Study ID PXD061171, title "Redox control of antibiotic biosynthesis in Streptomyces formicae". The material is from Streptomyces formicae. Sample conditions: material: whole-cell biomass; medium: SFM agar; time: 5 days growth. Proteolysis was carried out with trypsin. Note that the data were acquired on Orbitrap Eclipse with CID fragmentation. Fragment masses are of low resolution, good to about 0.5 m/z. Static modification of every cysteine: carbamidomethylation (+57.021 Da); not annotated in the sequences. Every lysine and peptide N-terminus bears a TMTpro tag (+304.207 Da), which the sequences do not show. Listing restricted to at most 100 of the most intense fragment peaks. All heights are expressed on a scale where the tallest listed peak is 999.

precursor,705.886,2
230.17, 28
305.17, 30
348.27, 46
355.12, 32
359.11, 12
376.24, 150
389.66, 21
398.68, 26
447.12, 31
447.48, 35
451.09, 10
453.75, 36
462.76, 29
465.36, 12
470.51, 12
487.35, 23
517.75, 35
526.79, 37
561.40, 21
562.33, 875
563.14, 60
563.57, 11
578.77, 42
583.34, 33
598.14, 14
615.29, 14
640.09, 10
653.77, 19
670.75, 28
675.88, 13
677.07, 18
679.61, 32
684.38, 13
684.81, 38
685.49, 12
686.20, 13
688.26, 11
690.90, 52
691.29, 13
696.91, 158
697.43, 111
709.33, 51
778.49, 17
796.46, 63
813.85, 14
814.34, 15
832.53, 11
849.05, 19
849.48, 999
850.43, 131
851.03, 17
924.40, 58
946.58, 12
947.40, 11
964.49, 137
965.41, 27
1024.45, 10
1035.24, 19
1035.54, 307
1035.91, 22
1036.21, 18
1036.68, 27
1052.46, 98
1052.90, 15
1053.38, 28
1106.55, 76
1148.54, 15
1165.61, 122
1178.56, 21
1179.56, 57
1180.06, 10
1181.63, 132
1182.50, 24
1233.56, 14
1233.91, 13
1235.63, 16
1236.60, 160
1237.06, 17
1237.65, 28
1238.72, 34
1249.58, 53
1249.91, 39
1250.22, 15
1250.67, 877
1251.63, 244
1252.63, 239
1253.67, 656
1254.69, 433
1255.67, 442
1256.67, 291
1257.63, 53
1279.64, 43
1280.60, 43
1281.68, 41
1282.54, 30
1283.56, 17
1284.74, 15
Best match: AADFSQQIAR
Match confidence: 99%
Molecular formula: C55[13C]7H100N16[15N]2O19 | Calculated monoisotopic mass: 1409.7588 Da | Matched intensity: 40% | Bond coverage: 9 of 9 | Specificity: one end was not made by the enzyme | Order not fixed by the main ion series: none
Annotation: y4 (487.35), y7 (849.48), y8 (964.49), y9 (1035.54), b1 (376.24), b3 (562.33), b4 (709.33), b5 (796.46), b6 (924.40), b7 (1052.46), b8 (1165.61), b9 (1236.60), a1 (348.27), prec-H2O++ (696.91), b3 13C (563.14), y7 13C (850.43), y8 13C (965.41)